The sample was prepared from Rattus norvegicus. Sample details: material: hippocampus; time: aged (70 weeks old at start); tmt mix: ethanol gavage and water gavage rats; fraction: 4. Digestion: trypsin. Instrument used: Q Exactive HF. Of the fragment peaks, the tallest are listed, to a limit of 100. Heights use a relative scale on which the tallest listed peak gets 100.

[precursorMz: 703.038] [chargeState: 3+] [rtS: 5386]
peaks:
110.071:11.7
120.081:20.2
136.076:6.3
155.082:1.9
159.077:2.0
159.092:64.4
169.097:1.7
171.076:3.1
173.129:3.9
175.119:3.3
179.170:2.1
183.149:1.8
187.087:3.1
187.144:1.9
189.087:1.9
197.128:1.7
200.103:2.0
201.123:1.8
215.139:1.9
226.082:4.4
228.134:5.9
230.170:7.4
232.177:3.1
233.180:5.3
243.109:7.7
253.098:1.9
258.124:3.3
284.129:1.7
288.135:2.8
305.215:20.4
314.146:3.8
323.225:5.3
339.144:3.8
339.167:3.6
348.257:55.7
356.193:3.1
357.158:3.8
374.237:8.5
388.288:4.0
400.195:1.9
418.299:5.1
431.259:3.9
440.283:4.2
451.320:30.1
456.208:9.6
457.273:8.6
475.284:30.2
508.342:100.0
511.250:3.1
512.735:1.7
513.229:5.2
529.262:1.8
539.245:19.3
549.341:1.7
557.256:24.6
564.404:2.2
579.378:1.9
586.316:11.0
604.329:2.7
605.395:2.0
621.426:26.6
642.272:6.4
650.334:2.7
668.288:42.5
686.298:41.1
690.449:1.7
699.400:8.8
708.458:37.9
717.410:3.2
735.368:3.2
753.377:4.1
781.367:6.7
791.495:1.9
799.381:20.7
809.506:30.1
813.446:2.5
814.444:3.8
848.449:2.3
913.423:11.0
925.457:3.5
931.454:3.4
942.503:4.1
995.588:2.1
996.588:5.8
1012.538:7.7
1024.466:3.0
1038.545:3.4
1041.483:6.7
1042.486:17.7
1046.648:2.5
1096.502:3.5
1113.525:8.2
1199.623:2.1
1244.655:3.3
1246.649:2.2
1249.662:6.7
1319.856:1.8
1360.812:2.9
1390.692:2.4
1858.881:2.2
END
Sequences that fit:
* (+304.21)-C(+47.98)TELNQAWTSLGK(+304.21) (prob. 90%)
PTMs: a TMTpro tag on the N-terminus, trioxidation on C1 and a TMTpro tag on K13
Explained intensity: 59%
Measured neutral mass: 2106.092 Da
Residues whose order the peaks leave open: none
Fragment assignments:
159.092	imm. W
171.076	internal-TS-H2O
173.129	internal-SL-CO
189.087	internal-TS
200.103	internal-QA
201.123	internal-SL
228.134	internal-LN
243.109	internal-NQ
258.124	internal-AW
288.135	internal-WT
305.215	cleaved tag
314.146	internal-NQA
356.193	internal-LNQ
451.320	y(1)
456.208	b(1)
508.342	y(2)
529.262	a(2)
539.245	b(2)-H2O
557.256	b(2)
621.426	y(3)
668.288	b(3)-H2O
686.298	b(3)
690.449	y(4)-H2O
708.458	y(4)
781.367	b(4)-H2O
791.495	y(5)-H2O
799.381	b(4)
809.506	y(5)
913.423	b(5)
995.588	y(6)
1024.466	b(6)-NH3
1041.483	b(6)